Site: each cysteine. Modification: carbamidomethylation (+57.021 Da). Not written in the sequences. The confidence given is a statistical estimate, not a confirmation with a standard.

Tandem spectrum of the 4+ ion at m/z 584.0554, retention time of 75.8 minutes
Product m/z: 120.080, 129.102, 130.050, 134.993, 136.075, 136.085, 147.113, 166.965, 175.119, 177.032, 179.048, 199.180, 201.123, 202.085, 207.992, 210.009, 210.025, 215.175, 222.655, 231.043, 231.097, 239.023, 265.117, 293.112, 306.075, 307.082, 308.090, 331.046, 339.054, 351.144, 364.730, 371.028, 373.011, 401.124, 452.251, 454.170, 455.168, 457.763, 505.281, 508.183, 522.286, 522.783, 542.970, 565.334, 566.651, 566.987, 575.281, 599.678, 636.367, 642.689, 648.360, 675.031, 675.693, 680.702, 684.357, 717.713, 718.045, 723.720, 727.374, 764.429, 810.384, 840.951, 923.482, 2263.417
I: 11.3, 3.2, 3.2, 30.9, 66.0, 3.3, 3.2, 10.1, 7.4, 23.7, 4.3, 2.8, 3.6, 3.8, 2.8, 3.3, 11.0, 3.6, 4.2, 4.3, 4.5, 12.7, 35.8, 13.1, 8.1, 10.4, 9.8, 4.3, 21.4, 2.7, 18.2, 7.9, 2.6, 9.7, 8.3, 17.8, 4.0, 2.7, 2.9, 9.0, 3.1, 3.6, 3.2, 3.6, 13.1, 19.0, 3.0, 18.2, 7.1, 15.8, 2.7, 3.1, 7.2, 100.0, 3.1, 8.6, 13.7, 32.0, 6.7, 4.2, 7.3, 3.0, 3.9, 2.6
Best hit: YENEVALRQSVEADINGLRR via the M+1 peak
Conf.: high
Formula: C98H162N32O34
Explained intensity: 52%
Cleavages seen: 12 of 19
Protein: Keratin, type I cytoskeletal 10 (KRT10, P13645)
Location: 238-257
Order taken from the database: R8-V11, A13-D14, I15-G17, L18-R19
Assignments: 136.075 immonium Y, 175.119 y1, 222.655 y3(2+), 265.117 a2, 293.112 b2, 364.730 y6(2+), 457.763 y8(2+), 505.281 y13(3+), 522.286 y9(2+), 522.783 y9(2+)+i, 542.970 y14(3+), 566.651 y15(3+), 566.987 y15(3+)+i, 599.678 y16(3+), 642.689 y17(3+), 680.702 y18(3+), 723.720 y19(3+), 840.951 y15-17(2+)

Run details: This one is from Homo sapiens. Digestion enzyme: trypsin. Fragmentation was carried out by HCD.